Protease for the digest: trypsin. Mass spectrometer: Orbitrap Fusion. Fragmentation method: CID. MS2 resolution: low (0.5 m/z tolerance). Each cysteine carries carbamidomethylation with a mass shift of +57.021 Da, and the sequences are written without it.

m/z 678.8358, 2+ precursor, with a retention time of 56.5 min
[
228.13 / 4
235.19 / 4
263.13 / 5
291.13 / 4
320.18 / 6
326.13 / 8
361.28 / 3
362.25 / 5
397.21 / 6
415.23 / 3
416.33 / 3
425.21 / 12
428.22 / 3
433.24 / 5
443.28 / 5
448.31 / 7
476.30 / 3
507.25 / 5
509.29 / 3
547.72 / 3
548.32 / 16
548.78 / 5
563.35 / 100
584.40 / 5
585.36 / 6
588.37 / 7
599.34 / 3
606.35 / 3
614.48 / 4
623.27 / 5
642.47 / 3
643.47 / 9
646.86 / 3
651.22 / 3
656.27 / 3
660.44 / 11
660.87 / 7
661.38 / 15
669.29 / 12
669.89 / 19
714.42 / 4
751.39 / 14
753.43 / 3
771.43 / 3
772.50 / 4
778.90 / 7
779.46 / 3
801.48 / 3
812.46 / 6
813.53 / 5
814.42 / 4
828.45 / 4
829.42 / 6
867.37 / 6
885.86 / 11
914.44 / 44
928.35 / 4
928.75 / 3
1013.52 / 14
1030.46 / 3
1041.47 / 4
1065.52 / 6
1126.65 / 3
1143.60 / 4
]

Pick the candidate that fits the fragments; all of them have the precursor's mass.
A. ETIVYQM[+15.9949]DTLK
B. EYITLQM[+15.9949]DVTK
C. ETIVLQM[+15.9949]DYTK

A
Matching the b and y ions to the spectrum gives 12 for A, 3 for B and 8 for C.

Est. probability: 0.99
Marked peaks: 361.28 y3, 476.30 y4, 623.27 y5, 751.39 y6, 914.44 y7, 1013.52 y8, 1126.65 y9, 563.35 y9++, 443.28 b4, 326.13 b3-H2O, 425.21 b4-H2O, 588.37 b5-H2O, 415.23 a4, 669.89 prec-H2O++